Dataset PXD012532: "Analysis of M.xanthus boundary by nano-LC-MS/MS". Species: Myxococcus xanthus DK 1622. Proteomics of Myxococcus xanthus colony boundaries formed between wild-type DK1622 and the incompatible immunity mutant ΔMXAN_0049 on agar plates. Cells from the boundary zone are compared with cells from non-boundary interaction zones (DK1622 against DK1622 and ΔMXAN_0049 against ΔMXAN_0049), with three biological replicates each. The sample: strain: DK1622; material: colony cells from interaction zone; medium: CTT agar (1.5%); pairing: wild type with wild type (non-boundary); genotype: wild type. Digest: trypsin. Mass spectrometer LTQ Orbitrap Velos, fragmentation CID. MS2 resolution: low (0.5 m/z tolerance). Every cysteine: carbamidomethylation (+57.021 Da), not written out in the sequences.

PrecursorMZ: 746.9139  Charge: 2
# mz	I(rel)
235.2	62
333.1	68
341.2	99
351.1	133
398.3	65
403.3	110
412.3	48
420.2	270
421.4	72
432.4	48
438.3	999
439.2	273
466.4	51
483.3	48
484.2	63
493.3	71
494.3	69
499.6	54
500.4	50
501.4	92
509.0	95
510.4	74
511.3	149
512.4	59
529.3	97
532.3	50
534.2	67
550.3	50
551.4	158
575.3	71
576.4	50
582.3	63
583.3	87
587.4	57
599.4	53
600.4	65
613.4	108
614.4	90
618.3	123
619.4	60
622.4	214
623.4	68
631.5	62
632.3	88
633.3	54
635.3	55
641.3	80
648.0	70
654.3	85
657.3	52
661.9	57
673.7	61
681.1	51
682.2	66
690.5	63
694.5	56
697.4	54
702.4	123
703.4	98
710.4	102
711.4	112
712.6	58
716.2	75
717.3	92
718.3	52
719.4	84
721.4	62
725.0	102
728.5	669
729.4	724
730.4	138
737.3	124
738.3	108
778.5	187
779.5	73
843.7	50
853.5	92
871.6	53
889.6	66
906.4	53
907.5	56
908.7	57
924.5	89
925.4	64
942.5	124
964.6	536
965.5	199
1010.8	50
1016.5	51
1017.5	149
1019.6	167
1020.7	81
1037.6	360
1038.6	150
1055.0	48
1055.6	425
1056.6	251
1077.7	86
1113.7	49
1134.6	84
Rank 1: LGSTGIGEGVAIPHGK
P(correct): 99%
Competing matches: none
PTMs: none
Formula: C65H109N19O21
Calculated mass: 1491.8045 Da
Bond coverage: 10 of 15
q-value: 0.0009
Species: Myxococcus xanthus
Observed mass: 1491.813 Da
Order not fixed by the main ion series: L1-G2, T4-G5, P13-K16
Annotated peaks: y3 or b4-18 at 341.2, b5-18 at 398.3, y4-18 at 420.2, y4-18 M+1 at 421.4, y4 at 438.3, y4 M+1 at 439.2, a6 at 501.4, b6-18 at 511.3, b6-18 M+1 at 512.4, b6 at 529.3, y5 at 551.4, y13^2+ at 618.3, y6 at 622.4, y6 M+1 at 623.4, y14^2+ at 661.9, b8-18 at 697.4, y7 at 721.4, y8 at 778.5, y8 M+1 at 779.5, b10-18 at 853.5, b10 at 871.6, y9-18 at 889.6, y9 at 907.5, b11-18 at 924.5, b11-18 M+1 at 925.4, b11 at 942.5, y10 at 964.6, y10 M+1 at 965.5, b12-18 at 1037.6, b12-18 M+1 at 1038.6, b12 at 1055.6, b12 M+1 at 1056.6, y11 at 1077.7, y12 or b13-18 at 1134.6